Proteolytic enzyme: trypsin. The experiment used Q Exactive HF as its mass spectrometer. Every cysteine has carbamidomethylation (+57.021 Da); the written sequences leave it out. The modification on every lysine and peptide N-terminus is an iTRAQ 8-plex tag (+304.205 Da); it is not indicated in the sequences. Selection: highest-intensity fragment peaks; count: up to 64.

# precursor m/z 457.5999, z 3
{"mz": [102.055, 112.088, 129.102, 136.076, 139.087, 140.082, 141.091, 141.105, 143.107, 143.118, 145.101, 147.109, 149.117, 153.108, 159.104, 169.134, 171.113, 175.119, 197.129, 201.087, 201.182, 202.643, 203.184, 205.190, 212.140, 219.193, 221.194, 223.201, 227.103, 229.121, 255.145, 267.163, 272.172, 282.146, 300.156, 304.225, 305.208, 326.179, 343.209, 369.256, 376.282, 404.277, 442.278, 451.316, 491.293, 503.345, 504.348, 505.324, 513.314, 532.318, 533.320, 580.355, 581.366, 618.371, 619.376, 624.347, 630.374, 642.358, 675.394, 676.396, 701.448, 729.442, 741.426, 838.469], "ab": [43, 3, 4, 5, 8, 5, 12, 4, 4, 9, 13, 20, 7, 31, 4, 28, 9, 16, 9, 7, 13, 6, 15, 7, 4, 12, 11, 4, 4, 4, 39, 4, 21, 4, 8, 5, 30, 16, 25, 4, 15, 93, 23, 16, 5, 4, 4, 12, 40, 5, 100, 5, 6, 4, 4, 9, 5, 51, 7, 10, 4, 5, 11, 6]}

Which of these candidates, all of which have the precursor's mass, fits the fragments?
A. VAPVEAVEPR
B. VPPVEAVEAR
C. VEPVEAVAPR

C, sequence VEPVEAVAPR. Matched b and y ions per candidate: 3 for A, 2 for B and 12 for C.

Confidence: 99%
Annotated peaks: Imm-E = 102.06, Imm-R-NH3 = 112.09, int(AV-CO) = 143.12, int(PV-CO) = 169.13, int(AV) = 171.11, y1 = 175.12, int(PV) = 197.13, int(EA) = 201.09, int(EP) = 227.10, y2-NH3 = 255.15, y2 = 272.17, int(VEA-H2O) = 282.15, int(VEA) = 300.16, y3-NH3 = 326.18, y3 = 343.21, a1 = 376.28, b1 = 404.28, y4 = 442.28, a2 = 505.32, y5 = 513.31, b2 = 533.32, y6-H2O = 624.35, b3 = 630.37, y6 = 642.36, a4 = 701.45, b4 = 729.44, y7 = 741.43, y8 = 838.47